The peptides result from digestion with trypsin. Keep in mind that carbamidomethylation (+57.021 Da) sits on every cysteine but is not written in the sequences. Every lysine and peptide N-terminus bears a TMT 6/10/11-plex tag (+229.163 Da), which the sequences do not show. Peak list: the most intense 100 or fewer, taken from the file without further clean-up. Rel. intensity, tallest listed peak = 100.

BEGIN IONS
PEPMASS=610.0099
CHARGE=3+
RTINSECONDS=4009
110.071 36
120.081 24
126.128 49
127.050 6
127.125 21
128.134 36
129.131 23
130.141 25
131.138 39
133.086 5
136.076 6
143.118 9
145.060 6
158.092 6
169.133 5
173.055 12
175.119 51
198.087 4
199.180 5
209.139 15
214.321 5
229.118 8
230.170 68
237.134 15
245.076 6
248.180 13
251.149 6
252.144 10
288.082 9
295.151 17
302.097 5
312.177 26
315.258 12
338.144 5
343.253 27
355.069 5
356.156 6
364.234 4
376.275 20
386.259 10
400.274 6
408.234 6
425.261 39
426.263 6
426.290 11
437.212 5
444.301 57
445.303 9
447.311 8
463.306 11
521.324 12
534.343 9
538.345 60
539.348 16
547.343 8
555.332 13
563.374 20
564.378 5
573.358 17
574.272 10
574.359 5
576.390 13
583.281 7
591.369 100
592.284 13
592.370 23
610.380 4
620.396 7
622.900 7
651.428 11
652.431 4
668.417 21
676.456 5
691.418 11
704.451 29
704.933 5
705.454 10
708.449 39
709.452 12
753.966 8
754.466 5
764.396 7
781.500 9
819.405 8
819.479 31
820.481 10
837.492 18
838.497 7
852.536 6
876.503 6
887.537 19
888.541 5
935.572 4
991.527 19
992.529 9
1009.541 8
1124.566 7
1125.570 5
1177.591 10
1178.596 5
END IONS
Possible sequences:
- ITFIDGDEGILLHR	99%
Calculated mass: 1827.0093 Da
Mass error: -0.8 ppm
Share of listed intensity explained: 76%
Bond coverage: 13 of 13
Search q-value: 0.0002
Neutral mass: 1827.008 Da
Assignments:
110.071	imm(H)
120.081	imm(F)
126.128	reporter
127.125	reporter
128.134	reporter
129.131	reporter
130.141	reporter
131.138	reporter
145.060	int(DG-CO)
158.092	y1-NH3
173.055	int(DG)
175.119	y1
229.118	int(ID)
230.170	whole tag
245.076	int(DE)
251.149	int(LH)
288.082	int(DGD)
295.151	y2-NH3
302.097	int(GDE)
312.177	y2
315.258	a1
343.253	b1
364.234	int(LLH)
408.234	y3-NH3
425.261	y3
426.263	y3 isotope
426.290	b2-H2O
444.301	b2
445.303	b2 isotope
538.345	y4
539.348	y4 isotope
563.374	a3
564.378	a3 isotope
573.358	b3-H2O
574.359	b3-H2O isotope
591.369	b3
592.370	b3 isotope
651.428	y5
652.431	y5 isotope
676.456	a4
691.418	y6-NH3
704.451	b4
705.454	b4 isotope
708.449	y6
709.452	y6 isotope
819.479	b5
820.481	b5 isotope
837.492	y7
838.497	y7 isotope
876.503	b6
991.527	b7
992.529	b7 isotope
1009.541	y9
1124.566	y10
1125.570	y10 isotope
1177.591	b9
1178.596	b9 isotope